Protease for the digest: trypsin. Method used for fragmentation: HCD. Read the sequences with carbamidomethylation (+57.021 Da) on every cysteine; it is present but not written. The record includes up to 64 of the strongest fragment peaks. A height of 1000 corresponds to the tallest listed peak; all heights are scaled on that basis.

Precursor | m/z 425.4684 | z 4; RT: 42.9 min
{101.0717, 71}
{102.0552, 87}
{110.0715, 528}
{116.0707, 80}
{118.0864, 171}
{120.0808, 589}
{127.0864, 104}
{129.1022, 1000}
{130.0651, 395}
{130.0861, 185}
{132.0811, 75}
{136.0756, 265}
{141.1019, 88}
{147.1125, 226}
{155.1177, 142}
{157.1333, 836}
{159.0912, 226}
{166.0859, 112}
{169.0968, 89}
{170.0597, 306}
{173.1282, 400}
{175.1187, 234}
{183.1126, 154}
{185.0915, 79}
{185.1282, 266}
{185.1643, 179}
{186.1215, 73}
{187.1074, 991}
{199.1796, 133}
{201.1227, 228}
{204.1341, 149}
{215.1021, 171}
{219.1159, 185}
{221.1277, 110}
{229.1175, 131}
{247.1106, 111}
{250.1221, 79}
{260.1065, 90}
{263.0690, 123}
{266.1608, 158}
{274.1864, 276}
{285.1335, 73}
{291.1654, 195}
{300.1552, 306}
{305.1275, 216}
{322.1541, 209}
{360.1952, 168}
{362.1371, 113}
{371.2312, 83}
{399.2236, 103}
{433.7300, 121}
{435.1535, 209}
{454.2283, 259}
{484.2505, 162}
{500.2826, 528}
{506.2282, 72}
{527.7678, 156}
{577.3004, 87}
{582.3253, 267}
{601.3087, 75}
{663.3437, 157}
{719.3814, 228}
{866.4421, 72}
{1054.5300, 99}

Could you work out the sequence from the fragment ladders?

A precursor at m/z 425.4684 with charge 4+ means a neutral mass of 1697.844 Da.

y series from the C-terminal end, starting value H2O + H+ (19.018):
y1 147.1125: +128.0947 = K
y2 204.1341: +57.0216 = G
y3 291.1654: +87.0313 = S
y4 454.2283: +163.0629 = Y
y5 582.3253: +128.0970 = K
y6 719.3814: +137.0561 = H
y7 866.4421: +147.0607 = F
y9 1054.5300: +188.0879 = a gap that fits S + T (order open)
Step from the last y ion to MH+: 644.32 = a stretch of undetermined residues

Reading the b ions from the N-terminus, with a proton (1.007) as the start:
b2 185.1282: +184.1209 = a gap that fits A + L/I (order open)
b3 300.1552: +115.0270 = D
b4 399.2236: +99.0684 = V

Joining the ladders at b 399.2236 and y 1054.5300: 246.11 = a gap that fits M(+15.99) + V (order open)

What the steps support is <gap 184.1209>DV<gap 246.11><gap 188.0879>FHKYSGK; they leave the rest open.

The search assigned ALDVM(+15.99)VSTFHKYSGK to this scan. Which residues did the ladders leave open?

AL accounts for the 184.1209 gap (calc. 184.121).
M(+15.99)V accounts for the 246.11 gap (calc. 246.104).
ST accounts for the 188.0879 gap (calc. 188.080).
Whole peptide: calculated 1697.845 Da, measured 1697.844.

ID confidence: 99%
Ions assigned: {"imm(H)": 110.0715, "imm(F)": 120.0808, "y1-H2O": 129.1022, "y1-NH3": 130.0861, "imm(Y)": 136.0756, "y1": 147.1125, "a2": 157.1333, "b2": 185.1282, "y2-H2O": 186.1215, "y2-NH3": 187.1074, "internal-LD-CO": 201.1227, "y2": 204.1341, "internal-DV": 215.1021, "internal-VM(+15.99)-CO": 219.1159, "internal-LD": 229.1175, "internal-VM(+15.99)": 247.1106, "internal-HK": 266.1608, "internal-FH": 285.1335, "y3": 291.1654, "b3": 300.1552, "y6++": 360.1952, "internal-DVM(+15.99)": 362.1371, "a4": 371.2312, "b4": 399.2236, "y7++": 433.7300, "y4": 454.2283, "y8++": 484.2505, "y9++": 527.7678, "y10++": 577.3004, "y5": 582.3253, "y6": 719.3814, "y7": 866.4421, "y9": 1054.5300}